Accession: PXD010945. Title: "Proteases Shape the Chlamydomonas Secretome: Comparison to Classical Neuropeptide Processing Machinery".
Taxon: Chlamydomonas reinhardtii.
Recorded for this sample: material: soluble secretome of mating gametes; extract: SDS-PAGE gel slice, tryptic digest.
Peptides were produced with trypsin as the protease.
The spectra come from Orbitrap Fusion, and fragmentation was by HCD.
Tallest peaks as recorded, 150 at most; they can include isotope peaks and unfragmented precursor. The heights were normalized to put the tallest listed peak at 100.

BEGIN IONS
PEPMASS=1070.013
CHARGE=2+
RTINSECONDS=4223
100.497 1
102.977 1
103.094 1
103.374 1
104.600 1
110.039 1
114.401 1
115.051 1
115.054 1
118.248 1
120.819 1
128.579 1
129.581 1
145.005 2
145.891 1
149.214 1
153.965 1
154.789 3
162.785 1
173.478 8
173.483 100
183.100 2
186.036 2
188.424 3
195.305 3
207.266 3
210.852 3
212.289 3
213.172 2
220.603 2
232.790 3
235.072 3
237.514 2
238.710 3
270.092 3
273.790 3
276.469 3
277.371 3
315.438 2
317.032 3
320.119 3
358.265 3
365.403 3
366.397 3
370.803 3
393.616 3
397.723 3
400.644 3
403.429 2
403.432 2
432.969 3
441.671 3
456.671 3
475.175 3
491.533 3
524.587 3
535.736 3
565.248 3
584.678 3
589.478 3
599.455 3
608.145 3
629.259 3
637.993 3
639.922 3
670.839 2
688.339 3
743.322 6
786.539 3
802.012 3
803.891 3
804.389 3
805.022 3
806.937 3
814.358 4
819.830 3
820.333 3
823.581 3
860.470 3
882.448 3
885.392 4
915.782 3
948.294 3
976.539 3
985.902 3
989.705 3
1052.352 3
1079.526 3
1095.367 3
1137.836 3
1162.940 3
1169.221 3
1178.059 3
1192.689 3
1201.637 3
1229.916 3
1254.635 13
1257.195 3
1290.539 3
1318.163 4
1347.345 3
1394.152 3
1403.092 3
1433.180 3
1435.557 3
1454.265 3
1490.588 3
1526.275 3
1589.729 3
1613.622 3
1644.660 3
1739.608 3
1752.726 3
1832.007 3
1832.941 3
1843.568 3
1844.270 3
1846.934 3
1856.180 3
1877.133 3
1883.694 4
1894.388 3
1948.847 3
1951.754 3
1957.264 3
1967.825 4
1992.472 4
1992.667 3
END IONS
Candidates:
* AAEEAEAAAAPAEEAAATPLER [0.60]
Precursor neutral mass: 2138.011 Da
Matched peaks:
1254.635,y12
743.322,b8
814.358,b9
885.392,b10